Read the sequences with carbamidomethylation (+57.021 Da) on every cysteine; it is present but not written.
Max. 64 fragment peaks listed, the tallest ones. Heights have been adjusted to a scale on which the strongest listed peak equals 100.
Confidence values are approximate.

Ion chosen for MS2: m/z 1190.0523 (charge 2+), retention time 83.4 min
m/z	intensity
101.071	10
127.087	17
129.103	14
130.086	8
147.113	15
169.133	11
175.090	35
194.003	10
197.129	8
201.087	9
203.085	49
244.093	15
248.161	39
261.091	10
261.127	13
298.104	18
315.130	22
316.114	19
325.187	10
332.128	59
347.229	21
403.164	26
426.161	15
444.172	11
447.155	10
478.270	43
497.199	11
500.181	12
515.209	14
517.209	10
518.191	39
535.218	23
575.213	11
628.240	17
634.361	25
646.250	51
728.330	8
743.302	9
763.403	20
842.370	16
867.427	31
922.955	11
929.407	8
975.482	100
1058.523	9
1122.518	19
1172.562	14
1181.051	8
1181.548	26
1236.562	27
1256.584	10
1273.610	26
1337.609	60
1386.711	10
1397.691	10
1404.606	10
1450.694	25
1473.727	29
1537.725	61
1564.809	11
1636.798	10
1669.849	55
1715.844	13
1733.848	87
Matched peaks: {"y1": 147.113, "y2": 248.161, "y3": 347.229, "y4": 478.270, "y6": 634.361, "y7": 763.403, "y9": 975.482, "y10": 1122.518, "y11": 1236.562, "y12": 1337.609, "y13": 1450.694, "y14": 1537.725, "y15": 1636.798, "y16": 1733.848, "y16^2": 867.427, "b2": 203.085, "b3": 332.128, "b4": 403.164, "b5": 518.191, "b6": 646.250, "b7": 743.302, "b8": 842.370, "b9": 929.407, "b13": 1404.606, "y1-H2O": 129.103, "y1-NH3": 130.086, "y10-CH4SO": 1058.523, "y11-CH4SO": 1172.562, "y12-CH4SO": 1273.610, "y14-CH4SO": 1473.727, "y16-CH4SO": 1669.849, "y16-H2O": 1715.844, "b5-H2O": 500.181, "b6-H2O": 628.240, "a2": 175.090, "p-H2O^2": 1181.051, "internal PV-CO": 169.133, "internal PV": 197.129, "internal EA": 201.087, "internal DQ": 244.093, "internal ME": 261.091, "internal EAD-H2O": 298.104, "internal ADQ": 315.130, "internal EAD": 316.114, "internal QPV": 325.187, "internal EADQ": 444.172, "internal MEAD": 447.155, "imm(Q)": 101.071}
Top hit: AMEADQPVSLTNM[Oxidation]PDEGVMVTK (confident, 99%)
Calculated monoisotopic mass: 2378.0804 Da
Precursor mass error: +4.1 ppm
Backbone bonds with an ion: 18 of 21
Source protein: Interleukin-1 receptor antagonist protein (IL1RN, P18510)
Residues: 149-170
Residues whose order the peaks leave open: A1-M2, P14-D15, G17-V18

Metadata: The sample was sourced from Homo sapiens. Experimental condition: material: saliva; clinical group: healthy; fraction: 2. MS2 fragmentation method: HCD.